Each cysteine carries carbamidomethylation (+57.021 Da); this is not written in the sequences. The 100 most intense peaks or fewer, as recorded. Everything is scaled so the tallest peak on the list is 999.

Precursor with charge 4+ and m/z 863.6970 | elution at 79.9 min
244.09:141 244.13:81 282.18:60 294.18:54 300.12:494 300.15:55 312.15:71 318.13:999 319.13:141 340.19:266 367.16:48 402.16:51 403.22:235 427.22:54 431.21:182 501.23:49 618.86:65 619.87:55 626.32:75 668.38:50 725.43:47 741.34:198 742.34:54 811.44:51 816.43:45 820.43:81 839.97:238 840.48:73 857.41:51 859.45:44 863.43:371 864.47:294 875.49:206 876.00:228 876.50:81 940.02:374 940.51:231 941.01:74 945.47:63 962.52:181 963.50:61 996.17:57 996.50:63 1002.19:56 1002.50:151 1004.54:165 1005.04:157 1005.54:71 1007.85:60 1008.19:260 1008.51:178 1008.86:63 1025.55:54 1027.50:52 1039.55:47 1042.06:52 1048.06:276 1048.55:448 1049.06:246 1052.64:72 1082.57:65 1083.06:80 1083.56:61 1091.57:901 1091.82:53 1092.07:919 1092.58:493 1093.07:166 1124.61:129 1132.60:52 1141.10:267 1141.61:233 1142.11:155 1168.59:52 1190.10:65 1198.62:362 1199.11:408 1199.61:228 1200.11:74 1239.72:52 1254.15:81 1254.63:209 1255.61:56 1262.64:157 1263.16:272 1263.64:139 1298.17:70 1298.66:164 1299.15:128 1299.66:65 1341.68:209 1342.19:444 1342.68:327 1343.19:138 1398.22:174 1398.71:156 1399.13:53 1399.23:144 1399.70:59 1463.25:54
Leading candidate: TTDIPELSAQDVSSEEATELVIHSLLENVRR (confidence 99%)
Elemental formula: C146H243N41O55 | Share of listed intensity explained: 72% | Backbone bonds with an ion: 16 of 30 | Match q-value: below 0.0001 | Protein: Uncharacterized protein (PTTT1_LOCUS12779, A0A8J9X1P6) | Stretches of unproven order: T1-D3, P5-E6, T18-L20, I22-R31
Marked peaks:
618.86 y10(2+)
668.38 y11(2+)
839.97 y14(2+)
875.49 y15(2+)
940.02 y16(2+)
1004.54 y17(2+)
1048.06 y18(2+)
1091.57 y19(2+)
1141.10 y20(2+)
1198.62 y21(2+)
1262.64 y22(2+)
1298.17 y23(2+)
1341.68 y24(2+)
1398.22 y25(2+)
1007.85 y27(3+)
318.13 b3
431.21 b4
857.41 b8
1039.55 y18-17(2+)
1082.57 y19-18(2+)
1132.60 y20-17(2+)
1190.10 y21-17(2+)
1254.15 y22-17(2+)
300.12 b3-18
403.22 a4
859.45 p-17(4+)
244.09 int. QD
340.19 int. IPE
402.16 int. SAQD
427.22 int. TDIP
319.13 b3 M+1
840.48 y14(2+) M+1
876.00 y15(2+) M+1
876.50 y15(2+) M+2
940.51 y16(2+) M+1
941.01 y16(2+) M+2
1005.04 y17(2+) M+1
1005.54 y17(2+) M+2
1048.55 y18(2+) M+1
1049.06 y18(2+) M+2
1083.06 y19-18(2+) M+1
1083.56 y19-18(2+) M+2
1092.07 y19(2+) M+1
1092.58 y19(2+) M+2
1093.07 y19(2+) M+3
1141.61 y20(2+) M+1
1142.11 y20(2+) M+2
1199.11 y21(2+) M+1
1199.61 y21(2+) M+2
1200.11 y21(2+) M+3
1342.19 y24(2+) M+1
1342.68 y24(2+) M+2
1343.19 y24(2+) M+3
1398.71 y25(2+) M+1

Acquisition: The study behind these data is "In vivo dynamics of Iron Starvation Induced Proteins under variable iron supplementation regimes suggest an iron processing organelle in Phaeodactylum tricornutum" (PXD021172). The sample was prepared from Phaeodactylum tricornutum. Sample details: material: cells. Peptides were produced with trypsin as the protease. Measured on Q Exactive Plus.